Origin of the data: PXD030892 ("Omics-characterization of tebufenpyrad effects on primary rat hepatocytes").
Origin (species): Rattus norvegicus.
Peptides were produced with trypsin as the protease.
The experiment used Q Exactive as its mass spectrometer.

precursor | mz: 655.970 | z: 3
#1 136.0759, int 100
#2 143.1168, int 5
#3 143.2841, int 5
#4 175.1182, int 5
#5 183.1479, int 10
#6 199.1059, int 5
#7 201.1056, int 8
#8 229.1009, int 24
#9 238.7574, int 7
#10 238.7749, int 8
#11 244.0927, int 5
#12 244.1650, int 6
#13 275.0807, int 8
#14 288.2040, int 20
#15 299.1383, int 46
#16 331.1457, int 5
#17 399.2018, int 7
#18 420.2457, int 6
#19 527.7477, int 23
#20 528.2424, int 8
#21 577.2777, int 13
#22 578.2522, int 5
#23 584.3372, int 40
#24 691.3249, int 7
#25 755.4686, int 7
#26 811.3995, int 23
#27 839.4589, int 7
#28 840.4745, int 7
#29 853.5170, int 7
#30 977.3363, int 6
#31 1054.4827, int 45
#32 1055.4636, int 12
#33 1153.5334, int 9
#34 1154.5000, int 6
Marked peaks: {"y1": 175.1182, "y5": 691.3249, "y8": 1054.4827, "y8²⁺": 527.7477, "y9": 1153.5334, "y9²⁺": 577.2777, "y14-H2O²⁺": 811.3995, "a2": 299.1383, "int. EN": 244.0927, "int. NC(cam)": 275.0807, "int. C(cam)GL": 331.1457, "imm(Y)": 136.0759}
Top candidate: YYGC(cam)GLVVPEHLENC(cam)R - probable
Mods: carbamidomethylation on C4 and carbamidomethylation on C15 | Molecular formula: C85H128N24O26S2 | Matched intensity: 57% | Bond coverage: 4 of 15 | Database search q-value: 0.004 | Stretches of unproven order: Y1-V7, P9-H11, L12-C15